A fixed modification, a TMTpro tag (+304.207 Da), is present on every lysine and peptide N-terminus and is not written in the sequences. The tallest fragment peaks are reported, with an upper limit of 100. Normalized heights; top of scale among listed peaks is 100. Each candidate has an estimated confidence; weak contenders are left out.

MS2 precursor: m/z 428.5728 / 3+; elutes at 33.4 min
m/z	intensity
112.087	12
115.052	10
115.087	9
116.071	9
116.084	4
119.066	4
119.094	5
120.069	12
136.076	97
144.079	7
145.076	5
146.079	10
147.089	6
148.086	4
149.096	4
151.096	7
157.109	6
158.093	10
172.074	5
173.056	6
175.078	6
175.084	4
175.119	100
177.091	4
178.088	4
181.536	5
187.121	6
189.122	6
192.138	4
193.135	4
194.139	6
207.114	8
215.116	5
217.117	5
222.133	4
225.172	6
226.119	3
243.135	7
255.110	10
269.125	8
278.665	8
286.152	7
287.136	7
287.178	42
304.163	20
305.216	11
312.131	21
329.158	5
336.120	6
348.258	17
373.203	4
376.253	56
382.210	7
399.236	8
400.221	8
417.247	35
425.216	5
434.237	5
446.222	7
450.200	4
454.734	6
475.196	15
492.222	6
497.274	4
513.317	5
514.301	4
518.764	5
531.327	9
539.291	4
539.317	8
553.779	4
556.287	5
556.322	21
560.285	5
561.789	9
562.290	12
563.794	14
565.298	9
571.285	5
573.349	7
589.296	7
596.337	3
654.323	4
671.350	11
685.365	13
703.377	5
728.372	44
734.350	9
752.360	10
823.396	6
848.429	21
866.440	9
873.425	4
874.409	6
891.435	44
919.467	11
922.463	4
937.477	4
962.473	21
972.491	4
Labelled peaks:
m/z 175.119: y1
m/z 304.163: y2
m/z 417.247: y3
m/z 573.349: y4
m/z 287.178: y4++
m/z 373.203: y6++
m/z 454.734: y7++
m/z 376.253: b1
m/z 539.317: b2
m/z 596.337: b3
m/z 434.237: b5++
m/z 157.109: y1-H2O
m/z 158.093: y1-NH3
m/z 286.152: y2-H2O
m/z 287.136: y2-NH3
m/z 399.236: y3-H2O
m/z 400.221: y3-NH3
m/z 556.322: y4-NH3
m/z 278.665: y4-NH3++
m/z 671.350: y5-NH3
m/z 728.372: y6-NH3
m/z 891.435: y7-NH3
m/z 446.222: y7-NH3++
m/z 348.258: a1
m/z 173.056: internal GD
m/z 243.135: internal IE
m/z 329.158: internal GDR
m/z 336.120: internal YGD
m/z 492.222: internal YGDR
m/z 112.087: imm R-NH3
m/z 136.076: imm Y
m/z 305.216: whole tag
Match: AYGDRIER (0.99)
Modified residues: only the fixed ones | Molecular formula: C49[13C]7H91N15[15N]2O17 | Theoretical neutral mass: 1282.6954 Da | Intensity explained: 57% | Protein's organism: Mus musculus | Measured neutral mass: 1282.697 Da | Order not fixed by the main ion series: none

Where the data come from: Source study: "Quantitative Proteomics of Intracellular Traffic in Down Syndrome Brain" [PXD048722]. The sample was sourced from Mus musculus. Experimental condition: strain: Ts65Dn x B6C3F1 offspring; material: cerebral cortex synaptic fraction; extract: Triton-insoluble synaptic fraction. Peptides were produced with trypsin as the protease. The mass spectrometer used for acquisition was Orbitrap Fusion.